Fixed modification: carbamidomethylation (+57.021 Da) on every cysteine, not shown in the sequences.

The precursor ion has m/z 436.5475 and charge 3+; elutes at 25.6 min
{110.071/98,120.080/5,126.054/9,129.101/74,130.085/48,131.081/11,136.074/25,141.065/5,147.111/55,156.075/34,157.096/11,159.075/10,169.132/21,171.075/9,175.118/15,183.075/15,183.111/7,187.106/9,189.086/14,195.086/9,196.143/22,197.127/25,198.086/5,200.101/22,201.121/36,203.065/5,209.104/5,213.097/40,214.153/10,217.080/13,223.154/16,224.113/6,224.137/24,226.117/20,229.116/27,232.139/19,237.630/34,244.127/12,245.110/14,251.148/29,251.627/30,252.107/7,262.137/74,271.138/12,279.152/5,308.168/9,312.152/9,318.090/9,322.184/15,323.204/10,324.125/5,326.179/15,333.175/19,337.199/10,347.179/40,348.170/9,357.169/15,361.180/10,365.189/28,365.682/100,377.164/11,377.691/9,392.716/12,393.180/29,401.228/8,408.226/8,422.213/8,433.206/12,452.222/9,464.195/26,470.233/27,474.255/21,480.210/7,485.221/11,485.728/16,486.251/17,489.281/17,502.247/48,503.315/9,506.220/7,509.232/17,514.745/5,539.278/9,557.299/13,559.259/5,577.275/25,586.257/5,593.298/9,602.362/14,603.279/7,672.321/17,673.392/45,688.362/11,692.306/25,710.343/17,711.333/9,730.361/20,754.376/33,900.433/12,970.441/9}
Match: HLNHLDISDDK with an M+1 precursor
Estimated confidence: 0.90
Formula: C55H87N17O20; Matched intensity: 50%; Organism: Homo sapiens; Neutral mass: 1306.621 Da (M+1 peak); Residues the ladder does not order: H1-L2
Peak annotations: {"365.682": "b6++", "110.071": "imm H", "262.137": "y2", "129.101": "y1-H2O", "147.111": "y1", "502.247": "b4", "130.085": "y1-NH3", "347.179": "b3-H2O", "201.121": "int. IS", "251.627": "b4++", "251.148": "b2", "365.189": "b3", "229.116": "int. LD", "464.195": "y4", "692.306": "y6", "577.275": "y5", "474.255": "a4", "730.361": "b6", "223.154": "a2", "357.169": "b6-NH3++", "245.110": "y2-NH3", "189.086": "y3++", "244.127": "y2-H2O", "377.164": "y3", "485.221": "b4-NH3", "337.199": "a3", "318.090": "int. SDD", "308.168": "b5++", "252.107": "int. NH", "183.111": "int. IS-H2O", "224.113": "int. NH-CO", "203.065": "int. SD"}

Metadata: Species of origin: Homo sapiens. Enzyme: trypsin. Fragmentation type: HCD.